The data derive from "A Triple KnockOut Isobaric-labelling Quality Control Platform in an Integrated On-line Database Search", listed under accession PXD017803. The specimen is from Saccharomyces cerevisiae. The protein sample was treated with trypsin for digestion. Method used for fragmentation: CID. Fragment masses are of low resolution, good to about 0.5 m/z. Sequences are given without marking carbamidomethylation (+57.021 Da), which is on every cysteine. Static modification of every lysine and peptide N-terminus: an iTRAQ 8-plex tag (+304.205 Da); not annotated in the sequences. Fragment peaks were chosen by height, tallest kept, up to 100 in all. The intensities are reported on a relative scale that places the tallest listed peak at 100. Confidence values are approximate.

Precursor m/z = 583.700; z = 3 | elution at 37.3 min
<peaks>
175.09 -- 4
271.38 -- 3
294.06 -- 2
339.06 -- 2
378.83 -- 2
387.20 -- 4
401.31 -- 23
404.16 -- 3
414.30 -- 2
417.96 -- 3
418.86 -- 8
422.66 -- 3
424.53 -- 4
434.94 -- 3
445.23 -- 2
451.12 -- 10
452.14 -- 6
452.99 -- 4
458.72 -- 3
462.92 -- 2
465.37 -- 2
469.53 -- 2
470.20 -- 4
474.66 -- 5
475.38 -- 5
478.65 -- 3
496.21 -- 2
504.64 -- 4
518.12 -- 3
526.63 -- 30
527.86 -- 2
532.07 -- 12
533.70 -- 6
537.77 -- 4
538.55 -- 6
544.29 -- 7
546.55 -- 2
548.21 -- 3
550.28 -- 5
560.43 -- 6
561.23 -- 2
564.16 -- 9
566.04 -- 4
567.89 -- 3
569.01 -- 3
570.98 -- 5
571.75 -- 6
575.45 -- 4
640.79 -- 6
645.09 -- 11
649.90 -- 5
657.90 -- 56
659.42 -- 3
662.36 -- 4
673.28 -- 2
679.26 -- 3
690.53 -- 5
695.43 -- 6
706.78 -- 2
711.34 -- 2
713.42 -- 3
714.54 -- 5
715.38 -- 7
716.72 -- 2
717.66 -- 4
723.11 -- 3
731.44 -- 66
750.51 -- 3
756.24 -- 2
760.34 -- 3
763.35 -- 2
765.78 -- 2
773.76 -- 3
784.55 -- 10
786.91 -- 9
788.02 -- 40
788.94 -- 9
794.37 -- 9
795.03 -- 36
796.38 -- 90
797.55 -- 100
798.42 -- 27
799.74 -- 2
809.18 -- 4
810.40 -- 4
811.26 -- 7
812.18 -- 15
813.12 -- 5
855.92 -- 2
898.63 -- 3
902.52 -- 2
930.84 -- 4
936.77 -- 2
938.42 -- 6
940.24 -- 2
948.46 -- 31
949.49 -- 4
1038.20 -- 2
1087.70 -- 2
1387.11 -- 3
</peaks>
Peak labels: y1 at 175.09 | y6 at 794.37 | y8 at 948.46 | y8 2+ at 474.66 | b1 at 418.86 | b2 at 532.07 | b3 at 645.09 | b4 2+ at 401.31 | b9 2+ at 657.90 | b10 2+ at 731.44 | b11 2+ at 788.02 | y4-H2O at 564.16 | y8 isotope at 949.49
Best hit: NIIRPGVLFFIR, probability 0.99
Modifications: only the fixed ones
Matched intensity: 32%
Bond coverage: 8 of 11
Protein: ERAD-associated E3 ubiquitin-protein ligase DOA10 (SSM4, P40318)
Order taken from the database: P5-G6, V7-F9